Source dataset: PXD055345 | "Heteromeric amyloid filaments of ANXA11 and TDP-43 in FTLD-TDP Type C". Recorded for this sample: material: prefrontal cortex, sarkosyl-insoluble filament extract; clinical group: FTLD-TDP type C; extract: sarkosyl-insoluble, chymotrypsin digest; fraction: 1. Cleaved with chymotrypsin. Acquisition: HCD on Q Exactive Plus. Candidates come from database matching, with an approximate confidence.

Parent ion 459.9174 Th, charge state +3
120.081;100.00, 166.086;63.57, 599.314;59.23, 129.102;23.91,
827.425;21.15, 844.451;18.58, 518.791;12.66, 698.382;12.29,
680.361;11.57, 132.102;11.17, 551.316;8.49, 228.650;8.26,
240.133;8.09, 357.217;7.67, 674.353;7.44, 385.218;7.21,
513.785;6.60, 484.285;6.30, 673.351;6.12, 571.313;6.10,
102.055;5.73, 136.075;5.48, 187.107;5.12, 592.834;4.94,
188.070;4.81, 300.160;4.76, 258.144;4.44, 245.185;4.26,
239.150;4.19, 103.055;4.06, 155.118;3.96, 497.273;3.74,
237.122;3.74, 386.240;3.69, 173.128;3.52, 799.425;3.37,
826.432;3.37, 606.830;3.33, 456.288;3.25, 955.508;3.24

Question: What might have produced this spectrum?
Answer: VREVDVEKVSAF, probability 99%

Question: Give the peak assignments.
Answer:
mz,ion
102.055,immonium E
120.081,b2-NH3^2
166.086,y1
187.107,internal VS
237.122,y2
239.150,b2-NH3
240.133,internal EK-H2O
258.144,internal EK
300.160,b5^2
385.218,b3
386.240,internal KVSA
456.288,a4
484.285,b4
518.791,b9-H2O^2
551.316,y5
571.313,b10^2
599.314,b5
606.830,b11^2
680.361,y6
698.382,b6
799.425,a7
827.425,b7
955.508,b8

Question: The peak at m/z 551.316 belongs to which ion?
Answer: The annotation at m/z 551.316 is y5, which stands for the last 5 residues (KVSAF), charge 1+.

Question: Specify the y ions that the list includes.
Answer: y1, y2, y5 and y6.

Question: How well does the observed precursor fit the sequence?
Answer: +0.3 ppm, based on a calculated m/z of 459.9173.

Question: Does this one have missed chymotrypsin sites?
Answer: No missed cleavages.